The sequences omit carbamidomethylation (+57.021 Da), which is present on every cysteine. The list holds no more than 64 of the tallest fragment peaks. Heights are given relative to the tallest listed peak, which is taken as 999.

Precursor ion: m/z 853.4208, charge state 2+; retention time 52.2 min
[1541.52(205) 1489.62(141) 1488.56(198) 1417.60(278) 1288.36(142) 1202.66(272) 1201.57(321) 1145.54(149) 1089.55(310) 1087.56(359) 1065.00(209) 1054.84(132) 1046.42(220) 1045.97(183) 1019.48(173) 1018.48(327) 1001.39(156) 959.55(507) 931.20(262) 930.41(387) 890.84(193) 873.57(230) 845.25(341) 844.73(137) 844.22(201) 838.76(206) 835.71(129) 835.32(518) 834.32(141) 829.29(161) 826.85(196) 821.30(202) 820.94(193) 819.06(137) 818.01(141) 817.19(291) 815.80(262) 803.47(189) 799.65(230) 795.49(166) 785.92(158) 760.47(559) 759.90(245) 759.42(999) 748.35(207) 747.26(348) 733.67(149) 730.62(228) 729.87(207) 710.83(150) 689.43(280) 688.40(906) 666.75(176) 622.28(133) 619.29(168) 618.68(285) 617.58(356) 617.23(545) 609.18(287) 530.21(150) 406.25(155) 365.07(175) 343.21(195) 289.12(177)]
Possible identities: {"VM(ox)EENQSLAASQLAAK": "almost certain, 99%"}
PTMs: oxidation on M2
Formula: C70H120N20O27S
Monoisotopic mass: 1704.8353 Da
Precursor error: -4.8 ppm
Explained intensity: 48%
Source protein: RIB43A-like with coiled-coils protein 2 (AB1Y20_023258, A0AB34JCN4)
Location: 349-364
Protein's organism: Prymnesium parvum
Order not fixed by the main ion series: V1-M2, Q12-L13, A15-K16
Matched peaks: 289.12 [y3], 530.21 [y5], 617.23 [y6], 688.40 [y7], 759.42 [y8], 959.55 [y10], 1087.56 [y11], 1201.57 [y12], 730.62 [y14^2], 619.29 [b5], 747.26 [b6], 834.32 [b7], 1018.48 [b9], 1089.55 [b10], 1417.60 [b13], 1488.56 [b14], 930.41 [b8-NH3], 1001.39 [b9-NH3], 845.25 [precursor-NH3^2], 689.43 [y7 M+1], 748.35 [b6 M+1], 1019.48 [b9 M+1], 1202.66 [y12 M+1], 1489.62 [b14 M+1]

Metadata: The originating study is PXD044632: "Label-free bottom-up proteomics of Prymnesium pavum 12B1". The analysed material came from Prymnesium parvum. Sample details: strain: 12B1; material: lyophilized cell pellet; extract: tryptic peptides (urea/SDS lysate). The sample was digested using trypsin. Peptides were fragmented with CID and the spectra were recorded on Orbitrap Fusion. Fragment masses are of low resolution, good to about 0.5 m/z.